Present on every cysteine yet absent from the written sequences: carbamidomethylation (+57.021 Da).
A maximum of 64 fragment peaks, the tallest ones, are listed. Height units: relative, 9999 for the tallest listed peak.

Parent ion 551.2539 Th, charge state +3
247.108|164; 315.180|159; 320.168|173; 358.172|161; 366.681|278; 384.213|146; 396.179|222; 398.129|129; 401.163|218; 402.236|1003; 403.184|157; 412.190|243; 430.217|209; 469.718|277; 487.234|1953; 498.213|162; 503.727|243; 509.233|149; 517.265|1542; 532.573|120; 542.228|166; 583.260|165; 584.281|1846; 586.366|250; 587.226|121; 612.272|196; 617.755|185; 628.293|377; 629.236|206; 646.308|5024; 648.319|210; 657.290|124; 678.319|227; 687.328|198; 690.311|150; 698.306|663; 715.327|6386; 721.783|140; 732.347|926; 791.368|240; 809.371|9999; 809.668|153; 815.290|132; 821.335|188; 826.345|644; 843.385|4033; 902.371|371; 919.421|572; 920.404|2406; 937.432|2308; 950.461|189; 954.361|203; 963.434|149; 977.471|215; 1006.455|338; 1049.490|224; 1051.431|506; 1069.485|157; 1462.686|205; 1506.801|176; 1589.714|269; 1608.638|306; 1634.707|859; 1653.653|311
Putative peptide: KWDGPMQYEDPTGK
Assignment confidence: 99%
Mods: none
Elemental formula: C73H106N18O24S
Theoretical neutral mass: 1650.7348 Da
Precursor mass error: +3.1 ppm
Bond coverage: 9 of 13
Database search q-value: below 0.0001
Fragment ions:
ion	m/z
b2+	315.180
b6++	358.172
y7-H2O++	396.179
y4+	402.236
b3+	430.217
b4+	487.234
b8++	503.727
y5+	517.265
y10++	583.260
b5+	584.281
y6-H2O+	628.293
y6+	646.308
a6+	687.328
b6-NH3+	698.306
b6+	715.327
y7-H2O+	791.368
y7+	809.371
b7-NH3+	826.345
b7+	843.385
y8-H2O+	919.421
y8-NH3+	920.404
y8+	937.432
b8+	1006.455
y9-NH3+	1051.431

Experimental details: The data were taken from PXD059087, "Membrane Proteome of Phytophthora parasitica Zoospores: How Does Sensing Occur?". The sample derives from Phytophthora nicotianae. Experimental condition: material: zoospore flagella membrane fraction; time: zoospore stage; medium: V8 liquid medium, then 2% water agar for 7 days, zoospores released in water; extract: membrane-enriched (Mem-PER), SDS-PAGE gel band in-gel tryptic digest. Protein cleavage by trypsin. Spectrometer: timsTOF Pro.